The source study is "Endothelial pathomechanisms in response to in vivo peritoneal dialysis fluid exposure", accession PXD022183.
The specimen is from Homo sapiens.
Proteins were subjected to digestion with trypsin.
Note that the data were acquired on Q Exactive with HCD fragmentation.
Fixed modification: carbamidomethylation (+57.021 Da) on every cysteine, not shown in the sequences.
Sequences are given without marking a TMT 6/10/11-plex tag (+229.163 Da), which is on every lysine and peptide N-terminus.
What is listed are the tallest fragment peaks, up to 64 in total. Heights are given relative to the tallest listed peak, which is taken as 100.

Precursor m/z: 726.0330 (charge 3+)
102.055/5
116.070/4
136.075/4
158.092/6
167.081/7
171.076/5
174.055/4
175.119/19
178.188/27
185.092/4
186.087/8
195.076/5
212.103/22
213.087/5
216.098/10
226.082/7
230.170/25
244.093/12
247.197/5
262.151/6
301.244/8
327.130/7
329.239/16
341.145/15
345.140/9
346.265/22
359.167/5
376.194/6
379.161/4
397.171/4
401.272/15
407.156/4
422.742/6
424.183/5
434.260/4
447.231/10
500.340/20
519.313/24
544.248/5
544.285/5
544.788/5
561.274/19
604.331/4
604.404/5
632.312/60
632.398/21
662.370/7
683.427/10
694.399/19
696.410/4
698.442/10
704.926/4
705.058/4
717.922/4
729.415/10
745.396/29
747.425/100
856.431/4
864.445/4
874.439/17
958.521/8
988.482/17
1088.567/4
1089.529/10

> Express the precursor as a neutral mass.
(m/z − 1.00728) × 3 = 2175.077 Da.

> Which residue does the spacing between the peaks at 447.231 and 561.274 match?
A residue mass of 114.043, that of asparagine (N), matches the observed gap of 114.043.

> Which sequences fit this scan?
  VW[Trp->Kynurenin]LDPNETNEIANANSR (fairly confident, 90%)

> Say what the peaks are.
175.119: y1
262.151: y2
376.194: y3
447.231: y4
561.274: y5
632.312: y6
745.396: y7
874.439: y8
988.482: y9
1089.529: y10
329.239: b1
519.313: b2
632.398: b3
747.425: b4
958.521: b6
158.092: y1-NH3
359.167: y3-NH3
544.248: y5-NH3
856.431: y8-H2O
729.415: b4-H2O
301.244: a1
604.404: a3
185.092: internal-DP-CO
186.087: internal-AN
212.103: internal-PN
213.087: internal-DP
216.098: internal-TN
226.082: internal-NE-H2O
244.093: internal-NE
327.130: internal-DPN
341.145: internal-PNE
345.140: internal-NET
102.055: E immonium
230.170: tag ion

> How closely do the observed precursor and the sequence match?
Using the theoretical m/z of 726.0326, one obtains an error of +0.6 ppm.

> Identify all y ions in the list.
y1, y2, y3, y4, y5, y6, y7, y8, y9 and y10.